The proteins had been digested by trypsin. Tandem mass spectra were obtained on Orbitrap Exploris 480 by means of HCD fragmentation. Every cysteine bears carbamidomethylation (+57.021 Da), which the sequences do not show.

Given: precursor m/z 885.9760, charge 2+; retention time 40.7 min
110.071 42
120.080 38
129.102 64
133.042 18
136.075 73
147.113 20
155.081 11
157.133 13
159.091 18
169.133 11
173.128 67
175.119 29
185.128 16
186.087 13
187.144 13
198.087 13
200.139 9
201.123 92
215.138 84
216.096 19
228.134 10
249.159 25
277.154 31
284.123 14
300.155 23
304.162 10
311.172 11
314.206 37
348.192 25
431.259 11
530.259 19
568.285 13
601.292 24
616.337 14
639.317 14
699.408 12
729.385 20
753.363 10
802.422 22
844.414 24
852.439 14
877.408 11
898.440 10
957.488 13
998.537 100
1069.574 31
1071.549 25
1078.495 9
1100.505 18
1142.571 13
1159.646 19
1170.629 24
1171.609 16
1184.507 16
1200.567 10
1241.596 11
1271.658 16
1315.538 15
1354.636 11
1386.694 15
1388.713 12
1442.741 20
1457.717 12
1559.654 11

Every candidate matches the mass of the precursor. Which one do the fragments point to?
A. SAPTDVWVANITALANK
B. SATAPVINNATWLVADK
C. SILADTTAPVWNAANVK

SILADTTAPVWNAANVK (C). Matches among the b and y ions: 1 for A, 1 for B and 12 for C.

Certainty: firm, 99%
Annotated peaks:
ion	m/z
y1-H2O	129.102
y1	147.113
immonium W	159.091
a2	173.128
b2	201.123
int LAD	300.155
b3	314.206
y4	431.259
int PVWNA	568.285
y6	616.337
y7	802.422
b9-H2O	852.439
y9	998.537
y10	1069.574
y11	1170.629
y12	1271.658
y13	1386.694
y14	1457.717